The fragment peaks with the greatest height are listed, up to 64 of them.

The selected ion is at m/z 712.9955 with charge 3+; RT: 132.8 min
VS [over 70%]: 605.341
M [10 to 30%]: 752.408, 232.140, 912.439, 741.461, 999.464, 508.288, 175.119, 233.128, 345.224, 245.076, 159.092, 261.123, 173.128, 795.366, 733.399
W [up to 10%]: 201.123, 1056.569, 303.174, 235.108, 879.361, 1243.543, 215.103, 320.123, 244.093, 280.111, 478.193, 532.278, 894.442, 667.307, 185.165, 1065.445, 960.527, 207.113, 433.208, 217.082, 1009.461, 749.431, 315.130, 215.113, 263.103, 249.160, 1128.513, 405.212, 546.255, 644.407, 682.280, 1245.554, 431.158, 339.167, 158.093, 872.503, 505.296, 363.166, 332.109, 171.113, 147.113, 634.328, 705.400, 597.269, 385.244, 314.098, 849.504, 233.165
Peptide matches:
  YAQDFGLVDESC(cam)FPYIGR, probability 99%
Chemical formula: C97H137N23O30S | Precursor error: +1.1 ppm | Bonds covered: 15 of 17 | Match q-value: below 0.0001 | Protein match: Dipeptidyl peptidase 1 (A0A8C4NQH2)
Explained peaks:
158.093 y(1)-NH3
171.113 int. GL
175.119 y(1)
207.113 a(2)
215.103 int. VD
215.113 y(2)-NH3
217.082 int. ES
232.140 y(2)
233.128 int. PY-CO
235.108 b(2)
244.093 int. QD
245.076 int. DE
261.123 int. PY
263.103 int. DF
303.174 y(5)++
314.098 int. DES-H2O
315.130 int. AQD
320.123 int. DFG
332.109 int. DES
345.224 y(3)
363.166 b(3)
433.208 int. DFGL
478.193 b(4)
508.288 y(4)
605.341 y(5)
682.280 b(6)
752.408 y(6)
795.366 b(7)
894.442 b(8)
912.439 y(7)
999.464 y(8)
1009.461 b(9)
1128.513 y(9)
1243.543 y(10)

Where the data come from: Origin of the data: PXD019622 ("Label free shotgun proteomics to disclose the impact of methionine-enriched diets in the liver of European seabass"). This one is from Dicentrarchus labrax. The sample: material: liver; time: 85 days of feeding. Peptides were generated by digestion with trypsin. Instrument | Q Exactive.